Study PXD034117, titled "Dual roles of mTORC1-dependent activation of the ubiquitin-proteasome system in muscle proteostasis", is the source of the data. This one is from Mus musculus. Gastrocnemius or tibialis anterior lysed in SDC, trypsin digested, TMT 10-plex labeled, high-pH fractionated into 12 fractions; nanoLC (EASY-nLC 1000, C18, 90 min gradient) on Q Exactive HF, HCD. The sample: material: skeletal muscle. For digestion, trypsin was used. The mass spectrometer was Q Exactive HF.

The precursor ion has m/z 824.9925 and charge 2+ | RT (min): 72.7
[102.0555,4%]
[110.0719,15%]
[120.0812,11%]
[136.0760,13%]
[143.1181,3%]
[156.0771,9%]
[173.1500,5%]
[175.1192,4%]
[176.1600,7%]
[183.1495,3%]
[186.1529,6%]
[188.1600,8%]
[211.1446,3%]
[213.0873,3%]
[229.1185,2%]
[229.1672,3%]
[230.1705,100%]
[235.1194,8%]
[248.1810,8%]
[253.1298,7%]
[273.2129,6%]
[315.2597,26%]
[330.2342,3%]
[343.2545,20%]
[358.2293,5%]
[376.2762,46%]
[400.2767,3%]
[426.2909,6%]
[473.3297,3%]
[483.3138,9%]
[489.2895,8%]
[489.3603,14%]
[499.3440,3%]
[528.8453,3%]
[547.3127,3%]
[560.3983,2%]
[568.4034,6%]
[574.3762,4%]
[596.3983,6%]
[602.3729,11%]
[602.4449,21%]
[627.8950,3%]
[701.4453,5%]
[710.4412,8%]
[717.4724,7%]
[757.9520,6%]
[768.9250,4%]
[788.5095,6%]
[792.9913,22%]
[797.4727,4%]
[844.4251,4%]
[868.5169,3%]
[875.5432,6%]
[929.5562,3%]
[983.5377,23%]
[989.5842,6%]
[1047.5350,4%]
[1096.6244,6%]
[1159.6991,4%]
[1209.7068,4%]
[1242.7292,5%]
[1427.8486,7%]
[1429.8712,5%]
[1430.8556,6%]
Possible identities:
- (tmt)-LM(ox)GLNSADLLK(tmt) [0.99]
PTMs: a TMT 6/10/11-plex tag on the N-terminus, oxidation on M2 and a TMT 6/10/11-plex tag on K11
Calculated mass: 1647.9635 Da
Share of listed intensity explained: 61%
Bond coverage: 10 of 10
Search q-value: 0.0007
Residues whose order the peaks leave open: none
Peak assignments:
230.1705: whole tag
315.2597: a1
343.2545: b1
376.2762: y1
426.2909: b2-CH4SO
483.3138: b3-CH4SO
489.3603: y2
547.3127: b3
596.3983: b4-CH4SO
602.4449: y3
710.4412: b5-CH4SO
717.4724: y4
788.5095: y5
792.9913: p-CH4SO^2+
797.4727: b6-CH4SO
875.5432: y6
983.5377: b8-CH4SO
989.5842: y7
1047.5350: b8
1096.6244: b9-CH4SO
1159.6991: y9
1209.7068: b10-CH4SO
1242.7292: y10-CH4SO